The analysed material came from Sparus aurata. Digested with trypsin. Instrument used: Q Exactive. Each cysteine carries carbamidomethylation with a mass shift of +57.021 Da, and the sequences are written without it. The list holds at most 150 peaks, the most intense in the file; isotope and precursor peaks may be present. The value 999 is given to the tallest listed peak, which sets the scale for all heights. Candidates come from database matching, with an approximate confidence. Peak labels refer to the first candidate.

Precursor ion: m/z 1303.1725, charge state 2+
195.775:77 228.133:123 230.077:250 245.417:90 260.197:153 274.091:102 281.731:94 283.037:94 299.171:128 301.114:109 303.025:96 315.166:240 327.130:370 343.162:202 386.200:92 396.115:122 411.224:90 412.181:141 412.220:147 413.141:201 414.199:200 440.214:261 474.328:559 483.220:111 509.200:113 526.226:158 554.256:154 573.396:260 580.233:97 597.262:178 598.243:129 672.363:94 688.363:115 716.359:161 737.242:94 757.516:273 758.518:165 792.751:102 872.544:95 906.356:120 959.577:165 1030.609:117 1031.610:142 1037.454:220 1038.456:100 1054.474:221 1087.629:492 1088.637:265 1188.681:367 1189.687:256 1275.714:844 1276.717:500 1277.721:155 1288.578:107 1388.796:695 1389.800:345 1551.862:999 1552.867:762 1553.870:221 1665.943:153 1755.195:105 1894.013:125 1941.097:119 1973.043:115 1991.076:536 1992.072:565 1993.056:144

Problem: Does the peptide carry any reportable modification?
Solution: The answer is no.

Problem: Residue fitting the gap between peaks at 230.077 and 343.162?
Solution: Delta = 113.085; match: leucine or isoleucine (L/I) (residue mass 113.084).

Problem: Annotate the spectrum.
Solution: 228.133 internal NI, 230.077 b3, 260.197 y2, 299.171 internal GGIA, 315.166 a4, 327.130 internal NPD, 343.162 b4, 386.200 a5, 414.199 b5, 440.214 internal PDNI, 474.328 y4, 483.220 b6-18, 573.396 y5, 597.262 b7-18, 598.243 b7-17, 716.359 internal PDNIYL, 757.516 y7, 758.518 y7 13C, 872.544 y8, 959.577 y9, 1030.609 y10, 1031.610 y10 13C, 1037.454 b11-17, 1038.456 b11-17 13C, 1054.474 b11, 1087.629 y11, 1088.637 y11 13C, 1188.681 y12, 1189.687 y12 13C, 1275.714 y13, 1276.717 y13 13C, 1277.721 y13 13C2, 1388.796 y14, 1389.800 y14 13C, 1551.862 y15, 1552.867 y15 13C, 1553.870 y15 13C2, 1894.013 y18, 1973.043 y19-18, 1991.076 y19, 1992.072 y19 13C

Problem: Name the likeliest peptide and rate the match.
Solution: DGGIASNPDNIYLSTGASDAIVTILK (99%)

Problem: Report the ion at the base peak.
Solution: Ion y15 is the peak at m/z 1551.862: the last 15 residues (YLSTGASDAIVTILK), charge 1+.

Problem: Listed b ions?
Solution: b3, b4, b5 and b11.